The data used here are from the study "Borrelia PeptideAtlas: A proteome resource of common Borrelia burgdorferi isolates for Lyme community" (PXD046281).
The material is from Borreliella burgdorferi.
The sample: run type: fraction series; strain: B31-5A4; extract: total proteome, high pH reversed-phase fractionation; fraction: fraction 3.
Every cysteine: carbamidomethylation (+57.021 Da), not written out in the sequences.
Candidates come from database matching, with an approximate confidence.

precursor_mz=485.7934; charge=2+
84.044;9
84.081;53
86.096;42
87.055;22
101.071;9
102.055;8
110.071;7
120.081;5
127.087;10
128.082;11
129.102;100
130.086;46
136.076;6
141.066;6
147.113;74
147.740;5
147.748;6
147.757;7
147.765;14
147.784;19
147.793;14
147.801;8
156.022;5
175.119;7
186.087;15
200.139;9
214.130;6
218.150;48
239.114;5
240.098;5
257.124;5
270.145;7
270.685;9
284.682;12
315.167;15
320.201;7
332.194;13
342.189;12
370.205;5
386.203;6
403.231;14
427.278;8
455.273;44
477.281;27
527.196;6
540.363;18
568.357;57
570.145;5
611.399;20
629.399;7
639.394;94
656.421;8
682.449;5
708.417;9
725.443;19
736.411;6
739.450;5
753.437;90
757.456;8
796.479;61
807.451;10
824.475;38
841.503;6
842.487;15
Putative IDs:
- KN[+0.9840]GKIPNAK 50%
- KN[+0.9840]GKPINAK 25%
These differ by one swap of neighbours.
Neutral mass: 969.572 Da
Peak identities (best match):
129.10 → y(1)-H2O
639.39 → b(6)
753.44 → b(7)
147.11 → y(1)
796.48 → a(8)
84.08 → imm. K-NH3
218.15 → y(2)
130.09 → y(1)-NH3
86.10 → imm. L/I
824.48 → b(8)
477.28 → parent-NH3^2
87.06 → imm. N
611.40 → a(6)
725.44 → a(7)
186.09 → internal NA
315.17 → y(3)-NH3
842.49 → y(8)
332.19 → y(3)
807.45 → b(8)-NH3
200.14 → y(2)-H2O
320.20 → b(6)^2
736.41 → b(7)-NH3